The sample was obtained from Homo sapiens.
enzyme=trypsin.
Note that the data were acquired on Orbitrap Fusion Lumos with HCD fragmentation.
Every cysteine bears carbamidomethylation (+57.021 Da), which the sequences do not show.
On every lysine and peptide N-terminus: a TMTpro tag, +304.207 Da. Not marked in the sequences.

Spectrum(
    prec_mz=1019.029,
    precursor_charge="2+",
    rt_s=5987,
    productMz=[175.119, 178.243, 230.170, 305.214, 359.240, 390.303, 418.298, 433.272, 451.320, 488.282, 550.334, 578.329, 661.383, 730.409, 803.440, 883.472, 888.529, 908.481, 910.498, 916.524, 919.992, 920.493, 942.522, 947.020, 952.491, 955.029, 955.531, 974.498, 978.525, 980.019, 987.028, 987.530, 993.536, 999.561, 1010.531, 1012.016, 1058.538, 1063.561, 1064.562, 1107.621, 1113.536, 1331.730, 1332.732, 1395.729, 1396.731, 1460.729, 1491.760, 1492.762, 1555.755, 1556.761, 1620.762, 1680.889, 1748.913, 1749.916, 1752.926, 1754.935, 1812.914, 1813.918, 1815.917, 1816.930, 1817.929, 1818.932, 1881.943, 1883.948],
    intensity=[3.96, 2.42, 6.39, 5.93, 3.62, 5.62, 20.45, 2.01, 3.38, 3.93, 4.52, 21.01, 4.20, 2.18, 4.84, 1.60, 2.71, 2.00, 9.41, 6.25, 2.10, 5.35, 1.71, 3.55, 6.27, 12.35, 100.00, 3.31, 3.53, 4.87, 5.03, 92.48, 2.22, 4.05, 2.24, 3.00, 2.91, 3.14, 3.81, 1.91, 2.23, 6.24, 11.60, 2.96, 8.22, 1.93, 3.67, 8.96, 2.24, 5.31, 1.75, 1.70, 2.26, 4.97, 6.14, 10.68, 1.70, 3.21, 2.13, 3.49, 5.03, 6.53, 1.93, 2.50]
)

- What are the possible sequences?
  LCPQLM(ox)PM(ox)LEEALR
Estimated confidence: 0.99

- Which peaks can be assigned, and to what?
  y1	175.119
whole tag	305.214
y3	359.240
a1	390.303
b1	418.298
y4	488.282
a2	550.334
b2	578.329
y6	730.409
b4	803.440
a5	888.529
y8-CH4SO	910.498
b5	916.524
y8	974.498
p-CH4SO^2	987.028
b6-CH4SO	999.561
b6	1063.561
b6 M+1	1064.562
y12-CH4SO	1395.729
y13-CH4SO	1555.755

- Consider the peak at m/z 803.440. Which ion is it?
  Assignment for m/z 803.440: b4, i.e. the first 4 residues (LCPQ), charge 1+.

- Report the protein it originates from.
  Importin-4 (IPO4, Q8TEX9), residues 349 to 362.

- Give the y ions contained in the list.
  y1, y3, y4, y6 and y8.